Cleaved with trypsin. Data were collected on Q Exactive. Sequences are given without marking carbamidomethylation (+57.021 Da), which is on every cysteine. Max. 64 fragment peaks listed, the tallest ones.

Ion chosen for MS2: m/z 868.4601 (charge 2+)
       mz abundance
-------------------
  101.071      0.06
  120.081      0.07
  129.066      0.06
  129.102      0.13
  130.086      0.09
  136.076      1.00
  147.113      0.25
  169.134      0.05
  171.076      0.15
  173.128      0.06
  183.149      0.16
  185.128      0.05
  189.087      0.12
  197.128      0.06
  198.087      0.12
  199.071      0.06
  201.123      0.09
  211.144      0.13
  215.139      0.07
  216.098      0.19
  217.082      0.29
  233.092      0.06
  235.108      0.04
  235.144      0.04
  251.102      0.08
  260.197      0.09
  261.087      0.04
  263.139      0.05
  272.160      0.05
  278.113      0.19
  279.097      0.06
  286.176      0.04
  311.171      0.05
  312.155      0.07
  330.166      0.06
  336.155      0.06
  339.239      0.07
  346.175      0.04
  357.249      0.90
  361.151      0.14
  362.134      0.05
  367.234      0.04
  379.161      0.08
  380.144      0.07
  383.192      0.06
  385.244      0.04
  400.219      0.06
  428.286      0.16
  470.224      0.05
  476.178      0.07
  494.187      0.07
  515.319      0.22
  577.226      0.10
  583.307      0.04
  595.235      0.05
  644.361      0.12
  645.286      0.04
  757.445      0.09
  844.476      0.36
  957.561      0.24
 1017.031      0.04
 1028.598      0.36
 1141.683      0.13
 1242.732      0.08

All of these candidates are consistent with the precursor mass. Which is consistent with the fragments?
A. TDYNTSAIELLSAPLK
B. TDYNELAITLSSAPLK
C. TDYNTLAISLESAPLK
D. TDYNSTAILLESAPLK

Choose C, TDYNTLAISLESAPLK. Matched b and y ions stand at 11 for A, 9 for B, 16 for C and 11 for D.

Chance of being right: 0.99
Fragment assignments:
  136.08 imm Y
  357.25 y3+
  1028.60 y10+
  844.48 y8+
  217.08 b2+
  147.11 y1+
  957.56 y9+
  515.32 y5+
  216.10 int NT
  278.11 int YN
  428.29 y4+
  183.15 int PL-CO
  361.15 int YNT-H2O
  211.14 int PL
  129.10 y1-H2O+
  1141.68 y11+
  644.36 y6+
  189.09 a2+
  198.09 int NT-H2O
  577.23 b5-H2O+
  757.45 y7+
  201.12 int IS
  260.20 y2+
  130.09 y1-NH3+
  379.16 int YNT
  1242.73 y12+
  251.10 int DY-CO
  312.16 int SLE-H2O
  476.18 b4-H2O+
  494.19 b4+
  380.14 b3+
  339.24 y3-H2O+
  215.14 int TL
  400.22 int NTLA
  173.13 int IS-CO
  330.17 int SLE
  279.10 int DY
  199.07 b2-H2O+
  197.13 int TL-H2O
  272.16 int AIS
  595.24 b5+
  185.13 int LA
  362.13 b3-H2O+
  286.18 int TLA
  385.24 int LAIS